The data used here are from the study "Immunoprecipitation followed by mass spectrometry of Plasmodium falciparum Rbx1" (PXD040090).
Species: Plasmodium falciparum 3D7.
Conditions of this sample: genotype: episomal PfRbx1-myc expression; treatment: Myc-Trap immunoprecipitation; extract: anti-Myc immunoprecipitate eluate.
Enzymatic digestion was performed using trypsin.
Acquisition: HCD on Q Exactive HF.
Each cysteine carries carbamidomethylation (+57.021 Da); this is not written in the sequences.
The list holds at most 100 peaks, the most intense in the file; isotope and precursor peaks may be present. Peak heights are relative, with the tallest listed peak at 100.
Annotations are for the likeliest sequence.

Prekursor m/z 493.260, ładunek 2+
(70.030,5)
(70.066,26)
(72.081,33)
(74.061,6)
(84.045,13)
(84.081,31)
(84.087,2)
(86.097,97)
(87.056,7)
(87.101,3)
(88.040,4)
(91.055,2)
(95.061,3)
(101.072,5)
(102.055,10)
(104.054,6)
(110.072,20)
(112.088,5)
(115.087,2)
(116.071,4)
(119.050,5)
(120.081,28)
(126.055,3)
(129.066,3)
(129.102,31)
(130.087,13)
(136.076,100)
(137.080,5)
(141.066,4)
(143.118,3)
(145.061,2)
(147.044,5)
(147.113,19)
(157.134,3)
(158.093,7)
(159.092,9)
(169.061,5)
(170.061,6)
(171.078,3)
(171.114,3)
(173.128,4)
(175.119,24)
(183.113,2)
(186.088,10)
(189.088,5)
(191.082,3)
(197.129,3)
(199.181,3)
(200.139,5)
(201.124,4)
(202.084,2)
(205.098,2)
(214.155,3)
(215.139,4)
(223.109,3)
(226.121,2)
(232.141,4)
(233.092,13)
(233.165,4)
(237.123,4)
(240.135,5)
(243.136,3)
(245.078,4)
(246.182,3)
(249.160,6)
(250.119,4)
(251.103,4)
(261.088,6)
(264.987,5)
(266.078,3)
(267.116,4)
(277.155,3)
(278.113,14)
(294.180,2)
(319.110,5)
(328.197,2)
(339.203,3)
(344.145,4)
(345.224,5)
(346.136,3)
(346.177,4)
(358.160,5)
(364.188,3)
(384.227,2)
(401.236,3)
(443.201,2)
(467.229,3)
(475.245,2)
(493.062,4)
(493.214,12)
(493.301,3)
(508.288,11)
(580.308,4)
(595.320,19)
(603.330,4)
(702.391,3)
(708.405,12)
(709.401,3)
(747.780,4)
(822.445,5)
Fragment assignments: y1 +R at 175.119, y2 +G at 232.141, y3 +L at 345.224, y4 +Y at 508.288, y5 +S at 595.320, y6 +L at 708.405, y7 +N at 822.445, b2 +YN at 278.113, y1-17 at 158.093, y3-17 at 328.197, b2-17 at 261.088, a2 at 250.119, internal LSY-18 at 346.177, internal LSY at 364.188, immonium L/I at 86.097, immonium N at 87.056, immonium R-17 at 112.088, immonium Y at 136.076, immonium L/I isotope at 87.101, immonium Y isotope at 137.080
Peptide matches:
* YNLSYLGR (99%)
Mods: none | Formula: C45H68N12O13 | Calculated mass: 984.5029 Da | Intensity explained: 40% | Bond coverage: 7 of 7 | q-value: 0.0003 | Source protein: DNA-directed RNA polymerase subunit beta (PF3D7_1134700, Q8II17) | Protein positions: 336-343